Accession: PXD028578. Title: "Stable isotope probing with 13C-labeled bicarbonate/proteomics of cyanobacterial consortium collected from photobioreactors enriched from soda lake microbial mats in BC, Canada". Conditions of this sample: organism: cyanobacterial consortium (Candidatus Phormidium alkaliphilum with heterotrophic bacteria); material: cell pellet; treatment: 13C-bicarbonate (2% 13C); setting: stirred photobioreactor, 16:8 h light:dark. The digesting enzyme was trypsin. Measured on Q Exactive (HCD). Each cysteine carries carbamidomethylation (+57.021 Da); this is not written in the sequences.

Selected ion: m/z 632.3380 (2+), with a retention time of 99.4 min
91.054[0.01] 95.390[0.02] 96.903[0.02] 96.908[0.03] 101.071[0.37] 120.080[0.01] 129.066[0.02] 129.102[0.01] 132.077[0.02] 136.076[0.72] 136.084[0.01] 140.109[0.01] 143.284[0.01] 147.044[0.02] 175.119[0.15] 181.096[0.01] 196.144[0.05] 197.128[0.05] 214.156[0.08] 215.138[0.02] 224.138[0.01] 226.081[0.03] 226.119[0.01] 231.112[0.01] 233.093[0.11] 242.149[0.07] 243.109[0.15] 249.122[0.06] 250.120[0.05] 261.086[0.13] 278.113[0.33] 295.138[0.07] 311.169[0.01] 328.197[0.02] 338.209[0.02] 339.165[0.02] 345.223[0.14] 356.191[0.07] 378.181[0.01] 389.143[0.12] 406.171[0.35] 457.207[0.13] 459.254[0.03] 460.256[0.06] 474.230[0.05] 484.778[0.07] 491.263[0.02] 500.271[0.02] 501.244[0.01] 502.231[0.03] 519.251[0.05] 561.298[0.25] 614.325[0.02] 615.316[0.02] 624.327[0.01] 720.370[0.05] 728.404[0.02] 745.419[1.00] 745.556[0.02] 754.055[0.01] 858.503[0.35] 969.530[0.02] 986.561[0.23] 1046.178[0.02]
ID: YNQILASEGIR
Confidence: confident
Other contenders: nothing close
Mods: none
Elemental formula: C55H90N16O18
Theoretical neutral mass: 1262.6619 Da
Mass error: -0.4 ppm
Backbone bonds with an ion: 6 of 10
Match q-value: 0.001
Observed mass: 1262.661 Da
Explained peaks:
91.054[0.01][unknown] 95.390[0.02][unknown] 96.903[0.02][unknown] 96.908[0.03][unknown] 101.071[0.37][imm Q] 120.080[0.01][unknown] 129.066[0.02][unknown] 129.102[0.01][unknown] 132.077[0.02][unknown] 136.076[0.72][imm Y] 136.084[0.01][unknown] 140.109[0.01][unknown] 143.284[0.01][unknown] 147.044[0.02][unknown] 175.119[0.15][y1] 181.096[0.01][unknown] 196.144[0.05][unknown] 197.128[0.05][unknown] 214.156[0.08][internal QI-CO] 215.138[0.02][unknown] 224.138[0.01][unknown] 226.081[0.03][unknown] 226.119[0.01][unknown] 231.112[0.01][unknown] 233.093[0.11][unknown] 242.149[0.07][internal QI] 243.109[0.15][internal NQ] 249.122[0.06][unknown] 250.120[0.05][a2] 261.086[0.13][b2-NH3] 278.113[0.33][b2] 295.138[0.07][unknown] 311.169[0.01][unknown] 328.197[0.02][y3-NH3] 338.209[0.02][unknown] 339.165[0.02][unknown] 345.223[0.14][y3] 356.191[0.07][internal NQI] 378.181[0.01][a3] 389.143[0.12][b3-NH3] 406.171[0.35][b3] 457.207[0.13][unknown] 459.254[0.03][unknown] 460.256[0.06][unknown] 474.230[0.05][unknown] 484.778[0.07][y9-H2O^2] 491.263[0.02][a4] 500.271[0.02][unknown] 501.244[0.01][b4-H2O] 502.231[0.03][b4-NH3] 519.251[0.05][b4] 561.298[0.25][y5] 614.325[0.02][b5-H2O] 615.316[0.02][b5-NH3] 624.327[0.01][unknown] 720.370[0.05][unknown] 728.404[0.02][unknown] 745.419[1.00][y7] 745.556[0.02][unknown] 754.055[0.01][unknown] 858.503[0.35][y8] 969.530[0.02][y9-NH3] 986.561[0.23][y9] 1046.178[0.02][unknown]